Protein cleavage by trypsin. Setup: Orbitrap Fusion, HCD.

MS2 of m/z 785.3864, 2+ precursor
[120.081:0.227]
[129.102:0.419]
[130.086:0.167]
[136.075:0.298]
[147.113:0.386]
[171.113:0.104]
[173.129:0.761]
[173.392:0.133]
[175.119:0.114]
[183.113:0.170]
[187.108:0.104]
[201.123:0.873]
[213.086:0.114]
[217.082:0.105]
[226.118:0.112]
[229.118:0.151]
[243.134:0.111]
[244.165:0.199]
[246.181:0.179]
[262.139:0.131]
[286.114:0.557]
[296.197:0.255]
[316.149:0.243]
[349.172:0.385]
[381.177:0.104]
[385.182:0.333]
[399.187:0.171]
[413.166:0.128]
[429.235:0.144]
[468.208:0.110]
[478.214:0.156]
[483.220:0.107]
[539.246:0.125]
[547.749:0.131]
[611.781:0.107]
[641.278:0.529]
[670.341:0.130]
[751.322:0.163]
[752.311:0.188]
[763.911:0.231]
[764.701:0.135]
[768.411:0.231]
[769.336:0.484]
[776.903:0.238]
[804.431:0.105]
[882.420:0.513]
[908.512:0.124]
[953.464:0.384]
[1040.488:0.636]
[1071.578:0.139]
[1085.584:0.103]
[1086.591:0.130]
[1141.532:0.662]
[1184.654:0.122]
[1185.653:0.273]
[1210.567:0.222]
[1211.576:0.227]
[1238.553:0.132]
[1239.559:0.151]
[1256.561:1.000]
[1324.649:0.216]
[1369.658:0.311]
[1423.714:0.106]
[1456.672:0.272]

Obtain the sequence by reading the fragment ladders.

The neutral mass calculated from the precursor m/z 785.3864 and charge 2+ is 1568.758 Da.

Start at 19.018 (water plus a proton) and follow the y series from the C-terminus:
y1 147.113: +128.095 = K
y2 262.139: +115.026 = D
y3 349.172: +87.033 = S
y4 478.214: +129.042 = E
y5 641.278: +163.064 = Y
y6 769.336: +128.058 = Q
y7 882.420: +113.084 = L/I
y8 953.464: +71.044 = A
y9 1040.488: +87.024 = S
y10 1141.532: +101.044 = T
y11 1256.561: +115.029 = D
y12 1369.658: +113.097 = L/I
y13 1456.672: +87.014 = S
Going from the last y ion to the whole peptide (MH+): 113.09 = L/I

We read the b series from the N-terminus, starting from a proton (1.007):
b2 201.123: +200.116 = a mass that would fit L/I + S, or T + V
b4 429.235: +228.112 = a mass that would fit D + L/I, or E + V, or M + P

The peptide assignment is ISIDTSAIQYESDK, for which the calculated mass is 1568.757 Da. The mass differences alone cannot distinguish L from I.

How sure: very high, 99%
Peak assignments: 129.102 -> y1-H2O | 130.086 -> y1-NH3 | 136.075 -> imm(Y) | 147.113 -> y1 | 173.129 -> a2 | 183.113 -> b2-H2O | 201.123 -> b2 | 217.082 -> int DT | 229.118 -> int ID | 262.139 -> y2 | 296.197 -> b3-H2O | 316.149 -> int SID | 349.172 -> y3 | 429.235 -> b4 | 478.214 -> y4 | 641.278 -> y5 | 670.341 -> b7-H2O | 751.322 -> y6-H2O | 752.311 -> y6-NH3 | 769.336 -> y6 | 882.420 -> y7 | 953.464 -> y8 | 1040.488 -> y9 | 1141.532 -> y10 | 1238.553 -> y11-H2O | 1239.559 -> y11-H2O isotope | 1256.561 -> y11 | 1369.658 -> y12 | 1456.672 -> y13